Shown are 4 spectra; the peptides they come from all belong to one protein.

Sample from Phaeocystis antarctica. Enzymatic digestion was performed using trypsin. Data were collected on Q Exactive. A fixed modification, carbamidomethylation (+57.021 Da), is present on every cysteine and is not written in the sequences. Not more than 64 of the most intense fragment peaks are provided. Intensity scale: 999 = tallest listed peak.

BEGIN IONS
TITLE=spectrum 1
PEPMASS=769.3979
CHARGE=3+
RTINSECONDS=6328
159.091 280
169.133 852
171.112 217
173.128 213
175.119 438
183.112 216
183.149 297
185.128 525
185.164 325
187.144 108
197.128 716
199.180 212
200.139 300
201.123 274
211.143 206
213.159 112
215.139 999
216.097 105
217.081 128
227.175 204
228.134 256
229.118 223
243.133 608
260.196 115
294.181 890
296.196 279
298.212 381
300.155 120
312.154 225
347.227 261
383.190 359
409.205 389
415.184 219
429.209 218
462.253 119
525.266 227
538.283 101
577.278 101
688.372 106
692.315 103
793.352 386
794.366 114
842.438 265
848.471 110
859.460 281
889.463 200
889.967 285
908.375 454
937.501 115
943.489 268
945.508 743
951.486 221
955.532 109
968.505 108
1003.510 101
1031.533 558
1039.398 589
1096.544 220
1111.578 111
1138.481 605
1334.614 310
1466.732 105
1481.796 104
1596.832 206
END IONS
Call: LSNNLIFGLPVVMDTDDDSIK
How sure: 0.90
Annotation: y2 = 260.20; y3 = 347.23; y4 = 462.25; y5 = 577.28; y6 = 692.32; y7 = 793.35; y8 = 908.38; y10 = 1138.48; y12 = 1334.61; b2 = 201.12; b4 = 429.21; b8 = 859.46; b2-18 = 183.11; b5-17 = 525.27; b8-17 = 842.44; b9-17 = 955.53; b15-18 = 1596.83; a2 = 173.13; internal PVV = 296.20

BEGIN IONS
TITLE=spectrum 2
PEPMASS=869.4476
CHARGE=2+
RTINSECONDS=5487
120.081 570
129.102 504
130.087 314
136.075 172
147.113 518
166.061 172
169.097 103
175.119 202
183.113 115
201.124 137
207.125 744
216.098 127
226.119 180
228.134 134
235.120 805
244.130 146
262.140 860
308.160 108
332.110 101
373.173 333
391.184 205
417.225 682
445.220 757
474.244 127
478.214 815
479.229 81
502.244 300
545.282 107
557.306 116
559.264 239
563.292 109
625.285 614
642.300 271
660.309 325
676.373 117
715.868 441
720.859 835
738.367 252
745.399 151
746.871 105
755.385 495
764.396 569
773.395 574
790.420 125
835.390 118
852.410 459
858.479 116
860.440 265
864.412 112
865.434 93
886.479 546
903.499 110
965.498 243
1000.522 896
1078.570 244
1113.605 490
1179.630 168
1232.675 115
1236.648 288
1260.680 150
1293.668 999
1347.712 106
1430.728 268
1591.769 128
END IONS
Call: [Gln->pyro-Glu]-QVPHGGTLINLFSEDK
How sure: 0.99
Annotation: y1 = 147.11; y2 = 262.14; y3 = 391.18; y4 = 478.21; y5 = 625.29; y6 = 738.37; y7 = 852.41; y8 = 965.50; y9 = 1078.57; y10 = 1179.63; y11 = 1236.65; y12 = 1293.67; y13 = 1430.73; y13^2 = 715.87; y14^2 = 764.40; b3 = 308.16; b4 = 445.22; b5 = 502.24; b6 = 559.26; b7 = 660.31; b8 = 773.40; b9 = 886.48; b10 = 1000.52; b11 = 1113.61; b11^2 = 557.31; b12 = 1260.68; b13 = 1347.71; b15 = 1591.77; y1-18 = 129.10; y1-17 = 130.09; y2-18 = 244.13; y3-18 = 373.17; y7-17 = 835.39; y8-18^2 = 474.24; b7-18 = 642.30; b8-18 = 755.39; a2 = 183.11; a4 = 417.23; a8 = 745.40; a9 = 858.48; a12 = 1232.68; precursor-18^2 = 860.44; internal PH-28 = 207.13; internal GGT = 216.10; internal IN = 228.13; internal PH = 235.12; internal SED = 332.11; internal PHGGTL = 563.29; F immonium = 120.08

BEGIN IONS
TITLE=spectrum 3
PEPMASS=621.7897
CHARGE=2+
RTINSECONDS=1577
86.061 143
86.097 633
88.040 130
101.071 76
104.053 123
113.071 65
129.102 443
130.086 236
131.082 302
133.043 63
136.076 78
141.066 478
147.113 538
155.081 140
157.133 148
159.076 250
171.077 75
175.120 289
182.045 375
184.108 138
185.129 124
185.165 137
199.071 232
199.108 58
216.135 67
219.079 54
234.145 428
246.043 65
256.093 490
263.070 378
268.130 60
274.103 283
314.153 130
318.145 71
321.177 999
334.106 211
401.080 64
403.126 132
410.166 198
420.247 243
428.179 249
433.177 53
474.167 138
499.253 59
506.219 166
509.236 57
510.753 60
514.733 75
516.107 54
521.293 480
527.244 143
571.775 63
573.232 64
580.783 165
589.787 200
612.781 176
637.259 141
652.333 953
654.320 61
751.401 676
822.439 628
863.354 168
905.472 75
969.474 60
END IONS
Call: GTDM[Oxidation]AVMTVSSK
How sure: 0.99
Annotation: y1 = 147.11; y2 = 234.15; y3 = 321.18; y4 = 420.25; y5 = 521.29; y6 = 652.33; y7 = 751.40; y8 = 822.44; y9 = 969.47; b2 = 159.08; b3 = 274.10; y1-18 = 129.10; y1-17 = 130.09; y2-18 = 216.14; y9-64 = 905.47; b2-18 = 141.07; b3-18 = 256.09; b4-18 = 403.13; b5-64 = 428.18; b5-18 = 474.17; b6-64 = 527.24; b6-18 = 573.23; a2 = 131.08; precursor-64^2 = 589.79; precursor-18^2 = 612.78; internal M[Oxidation]A = 219.08; internal DM[Oxidation] = 263.07; internal M[Oxidation]AV = 318.15; internal DM[Oxidation]A = 334.11; internal DM[Oxidation]AV = 433.18; D immonium = 88.04; M immonium = 104.05

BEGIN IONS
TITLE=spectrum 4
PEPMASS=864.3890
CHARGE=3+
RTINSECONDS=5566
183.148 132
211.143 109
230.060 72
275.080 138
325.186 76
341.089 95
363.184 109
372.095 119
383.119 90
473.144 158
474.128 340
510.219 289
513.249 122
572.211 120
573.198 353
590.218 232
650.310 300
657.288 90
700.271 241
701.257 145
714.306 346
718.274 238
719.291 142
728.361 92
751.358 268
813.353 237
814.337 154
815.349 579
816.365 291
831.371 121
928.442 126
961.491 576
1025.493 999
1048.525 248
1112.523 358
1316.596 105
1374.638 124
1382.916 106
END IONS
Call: QSCDVQLLCNGGFSPLTGFM[Oxidation]SEK
How sure: 0.99
Annotation: y3 = 363.18; y4 = 510.22; y5 = 657.29; y6 = 714.31; y7 = 815.35; y8 = 928.44; y9 = 1025.49; y9^2 = 513.25; y10 = 1112.52; y12 = 1316.60; b5 = 590.22; b6 = 718.27; b7 = 831.37; y6-64 = 650.31; y7-64 = 751.36; y9-64 = 961.49; y10-64 = 1048.53; b4-18 = 473.14; b4-17 = 474.13; b5-18 = 572.21; b5-17 = 573.20; b6-18 = 700.27; b6-17 = 701.26; b7-18 = 813.35; b7-17 = 814.34; internal PL-28 = 183.15; internal PL = 211.14; internal CN = 275.08

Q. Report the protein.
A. Sulfate adenylyltransferase (PANT1444_LOCUS11596, A0A7S0HQS1).

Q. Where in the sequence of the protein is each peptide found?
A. QVPHGGTLINLFSEDK (37-52), QSCDVQLLCNGGFSPLTGFMSEK (69-91), LSNNLIFGLPVVMDTDDDSIK (102-122), GTDMAVMTVSSK (133-144).

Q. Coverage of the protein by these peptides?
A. Coverage: 72 of 230 residues, 31%.